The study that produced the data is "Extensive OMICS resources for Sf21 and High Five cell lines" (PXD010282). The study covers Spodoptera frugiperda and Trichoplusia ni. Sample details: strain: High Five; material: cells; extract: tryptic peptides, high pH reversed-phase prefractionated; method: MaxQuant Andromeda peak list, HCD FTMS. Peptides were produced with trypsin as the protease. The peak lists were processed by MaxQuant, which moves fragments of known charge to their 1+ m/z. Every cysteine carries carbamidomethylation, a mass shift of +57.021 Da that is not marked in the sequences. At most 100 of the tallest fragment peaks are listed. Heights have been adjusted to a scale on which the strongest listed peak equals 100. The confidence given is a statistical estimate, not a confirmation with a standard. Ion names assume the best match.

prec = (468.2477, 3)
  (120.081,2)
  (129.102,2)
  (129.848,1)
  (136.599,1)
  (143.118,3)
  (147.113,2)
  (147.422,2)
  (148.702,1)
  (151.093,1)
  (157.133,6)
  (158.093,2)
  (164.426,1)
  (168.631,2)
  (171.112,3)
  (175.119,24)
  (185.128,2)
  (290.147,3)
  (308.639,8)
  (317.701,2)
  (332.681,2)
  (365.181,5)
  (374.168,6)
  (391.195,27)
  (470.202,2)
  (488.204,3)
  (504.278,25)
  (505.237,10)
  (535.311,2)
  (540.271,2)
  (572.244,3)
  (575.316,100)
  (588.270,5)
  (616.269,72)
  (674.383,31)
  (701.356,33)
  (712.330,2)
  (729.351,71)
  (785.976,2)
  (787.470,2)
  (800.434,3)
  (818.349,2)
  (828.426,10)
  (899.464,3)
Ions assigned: {"y1": 175.119, "y2": 290.147, "y3": 391.195, "y4": 504.278, "y5": 575.316, "y6": 674.383, "y7": 787.470, "b4": 488.204, "b5": 616.269, "b5^2+": 308.639, "b6": 729.351, "b6^2+": 365.181, "b7": 828.426, "b8": 899.464, "y1-17": 158.093, "y3-17": 374.168, "b4-18": 470.202, "b6-17": 712.330, "a6": 701.356, "internal-VA-28": 143.118, "internal-AI-28": 157.133, "internal-VA": 171.112, "internal-AI": 185.128}
Candidate: DRDTQLVAITDR
Probability: 99%
Modified residues: none
Elemental formula: C57H99N19O22
Calculated mass: 1401.7212 Da
Intensity explained: 91%
Bond coverage: 8 of 11
Protein's organism: Trichoplusia ni
Precursor neutral mass: 1401.721 Da
Order not fixed by the main ion series: D1-T4